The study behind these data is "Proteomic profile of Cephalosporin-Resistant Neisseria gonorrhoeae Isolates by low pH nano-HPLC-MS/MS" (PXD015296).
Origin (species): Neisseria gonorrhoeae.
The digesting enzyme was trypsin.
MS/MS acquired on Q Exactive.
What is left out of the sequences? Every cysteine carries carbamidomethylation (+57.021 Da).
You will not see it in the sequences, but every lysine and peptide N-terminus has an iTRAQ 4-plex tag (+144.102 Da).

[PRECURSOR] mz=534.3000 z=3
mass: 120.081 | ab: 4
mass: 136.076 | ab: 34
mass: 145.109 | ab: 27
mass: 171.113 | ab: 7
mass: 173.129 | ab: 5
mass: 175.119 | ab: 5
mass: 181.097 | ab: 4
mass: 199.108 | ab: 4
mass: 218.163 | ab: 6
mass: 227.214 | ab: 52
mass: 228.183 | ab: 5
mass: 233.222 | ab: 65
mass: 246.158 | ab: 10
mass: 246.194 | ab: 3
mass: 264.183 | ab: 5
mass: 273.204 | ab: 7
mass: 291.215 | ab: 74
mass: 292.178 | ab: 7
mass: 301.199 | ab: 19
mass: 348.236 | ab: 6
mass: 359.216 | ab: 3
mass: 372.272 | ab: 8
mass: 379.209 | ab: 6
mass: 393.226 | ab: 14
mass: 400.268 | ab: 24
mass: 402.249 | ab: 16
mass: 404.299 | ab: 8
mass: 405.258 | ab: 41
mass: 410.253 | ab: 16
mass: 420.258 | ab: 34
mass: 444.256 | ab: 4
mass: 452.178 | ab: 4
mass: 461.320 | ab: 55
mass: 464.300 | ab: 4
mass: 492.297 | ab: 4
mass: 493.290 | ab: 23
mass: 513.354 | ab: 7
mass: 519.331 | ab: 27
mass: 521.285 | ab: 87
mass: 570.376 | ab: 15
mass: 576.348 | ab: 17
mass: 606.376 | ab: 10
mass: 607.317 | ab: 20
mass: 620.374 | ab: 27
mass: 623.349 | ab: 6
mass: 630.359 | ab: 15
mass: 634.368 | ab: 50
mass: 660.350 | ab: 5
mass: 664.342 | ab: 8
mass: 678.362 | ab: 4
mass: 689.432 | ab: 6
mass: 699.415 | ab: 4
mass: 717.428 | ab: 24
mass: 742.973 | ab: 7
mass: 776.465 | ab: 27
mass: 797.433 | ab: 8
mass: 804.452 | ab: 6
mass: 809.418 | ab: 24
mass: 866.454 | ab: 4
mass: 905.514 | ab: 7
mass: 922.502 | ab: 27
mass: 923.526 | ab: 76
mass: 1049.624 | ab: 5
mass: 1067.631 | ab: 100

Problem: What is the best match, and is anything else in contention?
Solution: {"TFQLYSPTVEK": "confident"}

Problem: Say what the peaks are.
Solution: 120.08: imm F; 136.08: imm Y; 145.11: intact tag; 218.16: a1; 246.16: b1; 273.20: y1-H2O; 291.22: y1; 359.22: y5²⁺; 393.23: b2; 402.25: y2-H2O; 420.26: y2; 493.29: a3; 519.33: y3; 521.29: b3; 606.38: a4; 620.37: y4; 634.37: b4; 699.42: y5-H2O; 717.43: y5; 797.43: b5; 804.45: y6; 866.45: b6-H2O
Probable co-eluting peptide: FSLDGLK (2+), giving 379.21: b2; 404.30: y2; 461.32: y3; 492.30: b3; 576.35: y4; 664.34: b5; 689.43: y5; 776.47: y6